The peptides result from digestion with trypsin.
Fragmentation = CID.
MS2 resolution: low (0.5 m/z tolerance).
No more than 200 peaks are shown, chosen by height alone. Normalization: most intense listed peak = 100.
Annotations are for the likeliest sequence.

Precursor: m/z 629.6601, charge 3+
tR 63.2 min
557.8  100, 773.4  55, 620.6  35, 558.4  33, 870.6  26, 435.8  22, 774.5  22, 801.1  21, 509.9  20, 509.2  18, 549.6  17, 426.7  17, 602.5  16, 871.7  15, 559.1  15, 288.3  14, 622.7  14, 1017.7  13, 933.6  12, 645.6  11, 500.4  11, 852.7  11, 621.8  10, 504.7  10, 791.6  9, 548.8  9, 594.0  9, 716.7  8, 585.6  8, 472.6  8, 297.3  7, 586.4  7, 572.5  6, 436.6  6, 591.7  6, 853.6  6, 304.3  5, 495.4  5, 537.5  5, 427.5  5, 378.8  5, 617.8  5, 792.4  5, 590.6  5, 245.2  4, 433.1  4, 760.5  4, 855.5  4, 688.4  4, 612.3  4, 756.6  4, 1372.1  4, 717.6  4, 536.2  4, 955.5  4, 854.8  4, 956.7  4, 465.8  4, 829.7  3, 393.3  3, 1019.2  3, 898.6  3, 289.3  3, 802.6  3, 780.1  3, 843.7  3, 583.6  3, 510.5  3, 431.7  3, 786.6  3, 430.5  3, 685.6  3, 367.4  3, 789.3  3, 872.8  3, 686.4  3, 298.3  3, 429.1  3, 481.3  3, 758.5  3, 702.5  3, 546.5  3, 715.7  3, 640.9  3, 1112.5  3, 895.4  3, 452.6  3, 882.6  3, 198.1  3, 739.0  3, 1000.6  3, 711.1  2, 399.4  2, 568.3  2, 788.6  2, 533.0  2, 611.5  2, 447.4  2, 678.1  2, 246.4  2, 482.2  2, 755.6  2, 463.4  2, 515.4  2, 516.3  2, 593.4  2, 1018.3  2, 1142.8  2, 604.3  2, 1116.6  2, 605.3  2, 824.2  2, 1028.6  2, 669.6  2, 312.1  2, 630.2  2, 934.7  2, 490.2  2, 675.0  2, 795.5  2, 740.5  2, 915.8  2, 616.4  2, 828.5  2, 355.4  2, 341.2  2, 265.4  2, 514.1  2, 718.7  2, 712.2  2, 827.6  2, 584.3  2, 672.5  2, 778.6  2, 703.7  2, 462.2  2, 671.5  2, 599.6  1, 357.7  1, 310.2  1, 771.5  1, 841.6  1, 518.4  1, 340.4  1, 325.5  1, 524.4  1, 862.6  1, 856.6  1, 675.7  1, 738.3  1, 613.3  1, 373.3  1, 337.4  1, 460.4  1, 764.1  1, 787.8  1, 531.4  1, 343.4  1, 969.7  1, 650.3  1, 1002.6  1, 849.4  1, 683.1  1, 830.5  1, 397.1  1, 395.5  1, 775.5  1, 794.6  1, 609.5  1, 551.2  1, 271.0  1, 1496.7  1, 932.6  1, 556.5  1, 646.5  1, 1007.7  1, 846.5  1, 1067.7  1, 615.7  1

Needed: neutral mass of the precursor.
The value is 1885.958 Da, the product of (m/z − 1.00728) and 3.

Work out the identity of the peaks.
m/z 288.3: y2+
m/z 716.7: y6+
m/z 621.8: y12++
m/z 843.7: y16++
m/z 546.5: b5+
m/z 645.6: b6+
m/z 702.5: b7+
m/z 791.6: b16-H2O++
m/z 435.8: b9++ or y8++
m/z 500.4: b10-H2O++ or y9-H2O++
m/z 509.2: b10++ or y9++
m/z 548.8: b11-H2O++ or y10-H2O++
m/z 557.8: y10++ or b11++
m/z 773.4: y7+ or b8+
m/z 852.7: y8-H2O+ or b9-H2O+
m/z 870.6: y8+ or b9+
m/z 1017.7: y9+ or b10+
m/z 646.5: b6+ isotope
m/z 717.6: y6+ isotope

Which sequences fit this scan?
SNKSEVGAPM(ox)PGTVIDIR - firm